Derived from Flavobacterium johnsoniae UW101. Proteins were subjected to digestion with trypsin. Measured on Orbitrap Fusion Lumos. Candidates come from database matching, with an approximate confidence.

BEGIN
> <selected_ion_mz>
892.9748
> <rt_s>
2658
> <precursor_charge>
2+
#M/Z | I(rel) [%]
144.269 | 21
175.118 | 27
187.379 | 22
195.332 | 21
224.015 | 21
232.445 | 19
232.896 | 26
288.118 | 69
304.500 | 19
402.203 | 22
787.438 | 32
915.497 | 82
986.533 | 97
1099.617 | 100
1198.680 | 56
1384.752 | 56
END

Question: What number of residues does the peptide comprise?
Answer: 17 residues in total.

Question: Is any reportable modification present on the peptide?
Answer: Modifications to report: none.

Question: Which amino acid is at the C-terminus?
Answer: Arginine [R].

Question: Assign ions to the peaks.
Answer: 175.118 is y1, 288.118 is b3, 787.438 is y7, 915.497 is y8, 986.533 is y9, 1099.617 is y10, 1198.680 is y11, 1384.752 is y13

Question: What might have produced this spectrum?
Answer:
  TADLGEVLAQTQGINVR (prob. 99%)

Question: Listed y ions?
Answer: y1, y7, y8, y9, y10, y11 and y13.